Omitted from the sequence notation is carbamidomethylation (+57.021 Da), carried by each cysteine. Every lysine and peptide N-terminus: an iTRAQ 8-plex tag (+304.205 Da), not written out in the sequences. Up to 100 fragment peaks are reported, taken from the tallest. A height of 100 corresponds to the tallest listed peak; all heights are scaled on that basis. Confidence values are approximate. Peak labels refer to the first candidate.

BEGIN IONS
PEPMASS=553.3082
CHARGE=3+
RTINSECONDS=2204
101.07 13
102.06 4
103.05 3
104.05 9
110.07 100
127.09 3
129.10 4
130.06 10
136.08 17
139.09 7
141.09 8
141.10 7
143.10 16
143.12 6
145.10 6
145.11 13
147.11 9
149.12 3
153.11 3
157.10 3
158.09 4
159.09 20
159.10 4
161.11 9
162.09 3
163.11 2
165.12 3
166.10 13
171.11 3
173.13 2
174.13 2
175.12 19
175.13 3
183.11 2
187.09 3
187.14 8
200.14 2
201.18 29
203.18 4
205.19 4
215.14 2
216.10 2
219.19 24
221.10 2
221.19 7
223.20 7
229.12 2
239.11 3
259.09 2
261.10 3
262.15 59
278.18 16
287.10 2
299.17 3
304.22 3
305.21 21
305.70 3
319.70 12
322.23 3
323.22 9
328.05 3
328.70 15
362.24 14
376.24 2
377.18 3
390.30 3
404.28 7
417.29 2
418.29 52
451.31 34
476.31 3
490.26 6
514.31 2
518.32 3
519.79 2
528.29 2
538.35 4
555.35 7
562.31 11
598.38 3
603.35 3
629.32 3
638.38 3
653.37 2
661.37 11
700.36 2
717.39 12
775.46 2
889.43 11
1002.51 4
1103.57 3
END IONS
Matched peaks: 110.07 [H immonium], 143.12 [internal LG-CO], 158.09 [y1-NH3+], 171.11 [internal LG], 175.12 [y1+], 187.14 [internal TL-CO], 215.14 [internal TL], 221.10 [internal HT-H2O], 229.12 [internal LD], 239.11 [internal HT], 262.15 [y2+], 278.18 [b2++], 287.10 [internal GDN], 319.70 [b3-H2O++], 328.70 [b3++], 376.24 [b4-H2O++], 377.18 [y3+], 390.30 [a1+], 418.29 [b1+], 490.26 [y4+], 519.79 [b7-NH3++], 528.29 [b7++], 555.35 [b2+], 603.35 [y5+], 638.38 [b3-H2O+], 700.36 [y6-NH3+], 717.39 [y6+], 889.43 [y8+], 1002.51 [y9+], 1103.57 [y10+]
Candidates, best first:
1) LHTLGDNLLDSR, 0.99
PTMs: only the fixed ones | Formula: C64[13C]7H120N21[15N]O23 | Share of listed intensity explained: 46% | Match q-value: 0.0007

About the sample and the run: Protein cleavage by trypsin. Spectrometer: Q Exactive.